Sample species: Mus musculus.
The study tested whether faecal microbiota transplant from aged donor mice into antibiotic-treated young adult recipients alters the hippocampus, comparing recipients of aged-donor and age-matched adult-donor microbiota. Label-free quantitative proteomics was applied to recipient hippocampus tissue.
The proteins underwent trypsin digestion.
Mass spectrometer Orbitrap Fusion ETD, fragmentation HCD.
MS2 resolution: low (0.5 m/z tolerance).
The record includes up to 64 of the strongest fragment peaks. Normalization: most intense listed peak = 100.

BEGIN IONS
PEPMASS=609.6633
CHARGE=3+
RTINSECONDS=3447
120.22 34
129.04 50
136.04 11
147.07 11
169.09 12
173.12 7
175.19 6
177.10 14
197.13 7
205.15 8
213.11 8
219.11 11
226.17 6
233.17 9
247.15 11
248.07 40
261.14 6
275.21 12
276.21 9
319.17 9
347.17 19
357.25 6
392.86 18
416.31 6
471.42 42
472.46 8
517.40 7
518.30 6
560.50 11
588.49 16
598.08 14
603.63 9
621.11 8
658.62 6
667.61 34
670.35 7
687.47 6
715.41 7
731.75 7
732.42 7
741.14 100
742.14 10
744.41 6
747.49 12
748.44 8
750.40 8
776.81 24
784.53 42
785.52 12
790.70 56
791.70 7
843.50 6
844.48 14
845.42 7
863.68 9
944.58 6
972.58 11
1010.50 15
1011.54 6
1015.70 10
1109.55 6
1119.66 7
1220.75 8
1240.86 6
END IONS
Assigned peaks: 120.22 = imm F, 129.04 = y1-H2O+, 147.07 = y1+, 248.07 = b2+, 275.21 = y2+, 319.17 = a3+, 347.17 = b3+, 357.25 = y3-NH3+, 471.42 = y4+, 472.46 = y4+ isotope, 560.50 = y9++, 603.63 = precursor-H2O+++, 667.61 = y11++, 715.41 = y6+, 741.14 = y12++, 776.81 = b13++, 790.70 = y13++, 844.48 = y7+, 845.42 = y7+ isotope, 972.58 = y8+, 1119.66 = y9+, 1220.75 = y10+
Interpretation: (carb)-GFVFITFKEEDPVKK (prob. 0.80)